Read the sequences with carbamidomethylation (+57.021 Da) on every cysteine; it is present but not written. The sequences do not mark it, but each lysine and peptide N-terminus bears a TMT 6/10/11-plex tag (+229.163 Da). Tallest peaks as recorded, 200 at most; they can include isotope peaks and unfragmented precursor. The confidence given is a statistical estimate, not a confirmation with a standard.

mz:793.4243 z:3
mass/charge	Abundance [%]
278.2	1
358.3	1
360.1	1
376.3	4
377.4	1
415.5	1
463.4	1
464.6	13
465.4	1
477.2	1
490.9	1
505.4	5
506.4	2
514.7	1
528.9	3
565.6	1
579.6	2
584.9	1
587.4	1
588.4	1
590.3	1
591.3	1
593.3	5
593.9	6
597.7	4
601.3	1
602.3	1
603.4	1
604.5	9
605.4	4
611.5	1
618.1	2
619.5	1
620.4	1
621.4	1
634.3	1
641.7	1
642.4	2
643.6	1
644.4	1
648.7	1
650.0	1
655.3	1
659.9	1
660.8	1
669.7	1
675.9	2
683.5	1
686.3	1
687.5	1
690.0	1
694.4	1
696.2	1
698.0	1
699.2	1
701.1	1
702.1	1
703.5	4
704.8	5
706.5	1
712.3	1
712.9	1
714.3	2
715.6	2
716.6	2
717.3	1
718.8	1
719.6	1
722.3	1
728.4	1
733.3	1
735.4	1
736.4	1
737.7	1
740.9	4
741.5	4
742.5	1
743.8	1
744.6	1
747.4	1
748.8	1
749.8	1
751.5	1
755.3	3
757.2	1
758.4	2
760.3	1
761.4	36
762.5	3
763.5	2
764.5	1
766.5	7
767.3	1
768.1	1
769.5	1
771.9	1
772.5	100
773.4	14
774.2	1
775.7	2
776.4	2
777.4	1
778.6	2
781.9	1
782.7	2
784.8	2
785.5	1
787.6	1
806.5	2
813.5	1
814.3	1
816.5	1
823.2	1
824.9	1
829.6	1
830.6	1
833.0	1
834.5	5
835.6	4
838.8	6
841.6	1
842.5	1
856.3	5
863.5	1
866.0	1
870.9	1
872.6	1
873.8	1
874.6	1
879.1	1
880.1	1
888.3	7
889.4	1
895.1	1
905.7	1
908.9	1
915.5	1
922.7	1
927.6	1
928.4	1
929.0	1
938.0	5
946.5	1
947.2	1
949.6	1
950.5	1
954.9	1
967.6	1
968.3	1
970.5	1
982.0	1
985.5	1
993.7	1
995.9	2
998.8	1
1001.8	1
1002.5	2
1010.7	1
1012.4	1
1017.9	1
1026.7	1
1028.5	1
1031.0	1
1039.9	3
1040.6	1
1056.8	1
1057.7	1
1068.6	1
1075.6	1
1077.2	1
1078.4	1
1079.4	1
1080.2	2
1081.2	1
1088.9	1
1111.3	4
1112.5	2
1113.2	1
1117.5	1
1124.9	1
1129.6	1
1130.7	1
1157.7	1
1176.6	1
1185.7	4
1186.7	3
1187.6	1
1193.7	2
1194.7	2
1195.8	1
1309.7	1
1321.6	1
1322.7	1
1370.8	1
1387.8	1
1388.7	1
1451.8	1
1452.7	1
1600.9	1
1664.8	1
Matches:
1. KQPDEEPM(+15.99)DMVVEK, probability 99%
Formula: C94[13C]12H175N20[15N]3O33S2
Theoretical neutral mass: 2377.2478 Da
Mass error: +1.4 ppm
Explained intensity: 38%
Backbone bonds with an ion: 8 of 13
Protein: Protein O-GlcNAcase (OGA, O60502)
Species: Homo sapiens
Measured neutral mass: 2377.251 Da
Fragment assignments: 376.3: y1; 377.4: y1 isotope; 464.6: b4²⁺; 505.4: y2; 506.4: y2 isotope; 528.9: b5²⁺; 593.3: b6²⁺; 604.5: y3; 605.4: y3 isotope; 703.5: y4; 772.5: b9²⁺; 834.5: y5; 835.6: y5 isotope; 1185.7: b6; 1186.7: b6 isotope

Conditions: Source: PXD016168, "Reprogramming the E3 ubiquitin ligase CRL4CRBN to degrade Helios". The sample was taken from Homo sapiens. Sample details: run type: fraction series; strain: Jurkat; material: cells; health: T-cell acute lymphoblastic leukemia cell line; time: 4 hours; tmt channels: vehicle (DMSO) x3, ALV1 1 µM, ALV2 1 µM; fraction: 13. Digested with trypsin. Instrument: Orbitrap Fusion Lumos; fragmentation: CID. Fragment tolerance: 0.5 m/z.